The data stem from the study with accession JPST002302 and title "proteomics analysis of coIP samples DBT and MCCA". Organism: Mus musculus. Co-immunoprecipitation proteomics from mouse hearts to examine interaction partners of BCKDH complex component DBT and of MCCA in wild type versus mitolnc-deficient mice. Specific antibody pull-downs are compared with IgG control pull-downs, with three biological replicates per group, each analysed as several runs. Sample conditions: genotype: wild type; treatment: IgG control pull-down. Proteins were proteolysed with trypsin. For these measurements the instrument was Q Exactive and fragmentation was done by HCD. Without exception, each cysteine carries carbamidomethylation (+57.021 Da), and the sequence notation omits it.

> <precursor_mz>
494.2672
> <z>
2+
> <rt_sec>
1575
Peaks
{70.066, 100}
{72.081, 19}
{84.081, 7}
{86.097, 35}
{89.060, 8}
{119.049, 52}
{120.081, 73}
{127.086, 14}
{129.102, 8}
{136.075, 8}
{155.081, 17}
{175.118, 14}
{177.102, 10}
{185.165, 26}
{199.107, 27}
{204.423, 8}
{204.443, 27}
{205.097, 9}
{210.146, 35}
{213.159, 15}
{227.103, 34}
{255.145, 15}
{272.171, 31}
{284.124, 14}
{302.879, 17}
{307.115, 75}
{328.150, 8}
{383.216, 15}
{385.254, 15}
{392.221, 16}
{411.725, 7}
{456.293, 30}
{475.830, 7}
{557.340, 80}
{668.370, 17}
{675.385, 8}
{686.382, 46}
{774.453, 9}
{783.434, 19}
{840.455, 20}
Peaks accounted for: 175.12 [y1 +R] | 272.17 [y2 +P] | 385.25 [y3 +I] | 456.29 [y4 +A] | 557.34 [y5 +T] | 686.38 [y6 +E] | 783.43 [y7 +P] | 392.22 [y7++] | 840.46 [y8 +G] | 205.10 [b2 +FG] | 255.15 [y2-NH3] | 668.37 [y6-H2O] | 383.22 [y7-H2O++] | 411.73 [y8-H2O++] | 177.10 [a2] | 127.09 [GP-CO internal] | 155.08 [GP internal] | 199.11 [PE-CO internal] | 227.10 [PE internal] | 284.12 [GPE internal] | 328.15 [PET internal] | 70.07 [imm. P] | 86.10 [imm. L/I] | 120.08 [imm. F]
ID: FGPETAIPR
ID confidence: confident, 99%
Monoisotopic mass: 986.5185 Da
Error: +1.3 ppm
Explained intensity: 67%
Bond coverage: 8 of 8
Protein match: Coenzyme Q-binding protein COQ10 homolog B, mitochondrial (Coq10a, E9Q3H6)
Protein positions: 241-249
Taxon: Mus musculus
Measured neutral mass: 986.520 Da
Residues the ladder does not order: none